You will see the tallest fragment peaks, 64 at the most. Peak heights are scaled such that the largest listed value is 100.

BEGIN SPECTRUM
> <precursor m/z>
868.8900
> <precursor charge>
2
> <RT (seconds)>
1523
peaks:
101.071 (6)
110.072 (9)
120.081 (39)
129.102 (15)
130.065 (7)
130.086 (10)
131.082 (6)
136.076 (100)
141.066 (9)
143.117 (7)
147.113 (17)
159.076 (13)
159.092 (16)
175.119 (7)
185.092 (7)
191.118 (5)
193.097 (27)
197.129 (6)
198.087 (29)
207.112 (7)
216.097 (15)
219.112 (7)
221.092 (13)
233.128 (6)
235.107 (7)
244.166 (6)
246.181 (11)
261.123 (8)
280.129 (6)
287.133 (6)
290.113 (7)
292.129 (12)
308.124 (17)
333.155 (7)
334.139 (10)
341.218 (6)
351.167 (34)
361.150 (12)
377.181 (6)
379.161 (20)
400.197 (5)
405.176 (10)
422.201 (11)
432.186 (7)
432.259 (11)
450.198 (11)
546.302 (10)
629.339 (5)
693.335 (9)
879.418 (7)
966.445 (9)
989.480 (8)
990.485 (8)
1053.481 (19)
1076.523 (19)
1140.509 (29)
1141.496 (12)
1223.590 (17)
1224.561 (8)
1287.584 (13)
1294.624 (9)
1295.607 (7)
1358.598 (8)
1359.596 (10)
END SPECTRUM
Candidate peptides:
1) ASGYAFSSSWM(ox)NWVK (prob. 99%)
Modified residues: oxidation on M11; Formula: C80H109N19O23S; Monoisotopic mass: 1735.7664 Da; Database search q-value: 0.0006; Measured neutral mass: 1735.765 Da
Fragment matches:
imm Y 136.076
imm F 120.081
a(4) 351.167
y(9) 1140.509
b(3)-H2O 198.087
int(GY-CO) 193.097
b(4) 379.161
y(8) 1053.481
int(SGY) 308.124
y(1) 147.113
y(10)-CH4SO 1223.590
imm W 159.092
y(1)-H2O 129.102
b(3) 216.097
int(GY) 221.092
y(10) 1287.584
b(2) 159.076
int(GYA) 292.129
b(4)-H2O 361.150
y(2) 246.181
a(5) 422.201
b(5) 450.198
y(3) 432.259
y(1)-NH3 130.086
y(4) 546.302
y(5) 693.335
b(2)-H2O 141.066
y(11)-CH4SO 1294.624
y(7) 966.445
y(8)-CH4SO iso1 990.485
y(8)-CH4SO 989.480
int(SGY-H2O) 290.113
int(YA) 235.107
int(YA-CO) 207.112
int(AF) 219.112
b(5)-H2O 432.186
y(6) 879.418
a(2) 131.082
int(AF-CO) 191.118
y(5)-CH4SO 629.339
int(NWV) 400.197

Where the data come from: Protease: trypsin. Spectra were acquired by HCD fragmentation; the instrument was Q Exactive HF.